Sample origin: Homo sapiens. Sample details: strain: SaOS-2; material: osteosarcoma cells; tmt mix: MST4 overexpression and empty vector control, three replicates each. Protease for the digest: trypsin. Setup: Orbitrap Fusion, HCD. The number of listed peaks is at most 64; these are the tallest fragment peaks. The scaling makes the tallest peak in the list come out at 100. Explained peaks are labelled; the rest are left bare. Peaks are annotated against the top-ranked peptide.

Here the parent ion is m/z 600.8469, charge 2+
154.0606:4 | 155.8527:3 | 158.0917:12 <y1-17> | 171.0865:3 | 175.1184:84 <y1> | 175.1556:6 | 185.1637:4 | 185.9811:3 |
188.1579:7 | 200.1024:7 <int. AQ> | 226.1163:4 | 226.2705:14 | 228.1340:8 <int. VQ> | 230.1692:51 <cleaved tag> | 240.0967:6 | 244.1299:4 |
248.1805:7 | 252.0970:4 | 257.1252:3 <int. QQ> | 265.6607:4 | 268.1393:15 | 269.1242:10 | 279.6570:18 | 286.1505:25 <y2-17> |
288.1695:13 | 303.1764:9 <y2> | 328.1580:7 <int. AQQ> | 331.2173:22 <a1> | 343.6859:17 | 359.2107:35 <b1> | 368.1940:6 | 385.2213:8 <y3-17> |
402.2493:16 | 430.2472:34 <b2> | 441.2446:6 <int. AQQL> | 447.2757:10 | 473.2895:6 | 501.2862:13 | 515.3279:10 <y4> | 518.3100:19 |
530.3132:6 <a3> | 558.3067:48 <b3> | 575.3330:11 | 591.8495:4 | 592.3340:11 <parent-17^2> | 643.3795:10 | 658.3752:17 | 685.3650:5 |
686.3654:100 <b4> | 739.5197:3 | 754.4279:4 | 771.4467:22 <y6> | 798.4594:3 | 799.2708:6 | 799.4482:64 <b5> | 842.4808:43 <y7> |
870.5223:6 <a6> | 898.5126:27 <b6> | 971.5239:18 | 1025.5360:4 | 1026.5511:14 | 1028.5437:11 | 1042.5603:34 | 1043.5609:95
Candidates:
- [TMT6plex]-EAQQLVQR (0.99)
Modified residues: a TMT 6/10/11-plex tag on the N-terminus
Formula: C48[13C]4H90N15[15N]O16
Monoisotopic mass: 1199.6825 Da
Precursor mass error: -2.7 ppm
Cleavages seen: 7 of 7
Source protein: Beta-adrenergic receptor kinase 1 (GRK2, P25098)
Location: 653-660
Taxon: Homo sapiens
Observed mass: 1199.679 Da
Order not fixed by the main ion series: none